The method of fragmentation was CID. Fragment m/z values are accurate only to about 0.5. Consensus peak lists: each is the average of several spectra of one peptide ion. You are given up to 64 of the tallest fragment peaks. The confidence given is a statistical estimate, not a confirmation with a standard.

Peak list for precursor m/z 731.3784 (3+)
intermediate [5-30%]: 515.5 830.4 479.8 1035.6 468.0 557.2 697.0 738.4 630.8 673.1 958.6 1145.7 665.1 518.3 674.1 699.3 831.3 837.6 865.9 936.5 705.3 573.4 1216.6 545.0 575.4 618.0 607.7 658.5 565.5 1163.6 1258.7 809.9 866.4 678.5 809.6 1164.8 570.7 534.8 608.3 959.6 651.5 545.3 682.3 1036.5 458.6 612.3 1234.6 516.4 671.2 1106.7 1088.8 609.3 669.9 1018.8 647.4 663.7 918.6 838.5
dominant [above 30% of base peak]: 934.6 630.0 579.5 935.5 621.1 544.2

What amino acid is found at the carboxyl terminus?
Arginine, i.e. R.

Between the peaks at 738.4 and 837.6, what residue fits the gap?
The spacing comes out at 99.2. That corresponds to valine (V), residue mass 99.1.

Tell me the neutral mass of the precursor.
It is 2191.113 Da, since (m/z − 1.00728) × 3 gives that value.

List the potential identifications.
SNHHGALIQAGATPVYLEASR
Posterior probability: 99%
Not ruled out: none close

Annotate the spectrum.
ion	m/z
y8	934.6
b13^2+	630.0
b12^2+	579.5
y8 isotope	935.5
b18^3+ or b13-18^2+	621.1
b11^2+	544.2
b10^2+	515.5
b8 or y16^2+	830.4
y9	1035.6
y8^2+	468.0
y6	738.4
b9	958.6
y11-18	1145.7
y9^2+	518.3
y7	837.6
y5	575.4
y12^2+	618.0
y11	1163.6
b13	1258.7
b14^2+	678.5
b16^2+	809.6
b9 isotope	959.6
y9 isotope	1036.5
y12	1234.6
y10	1106.7
y18-18^2+	918.6
y7 isotope	838.5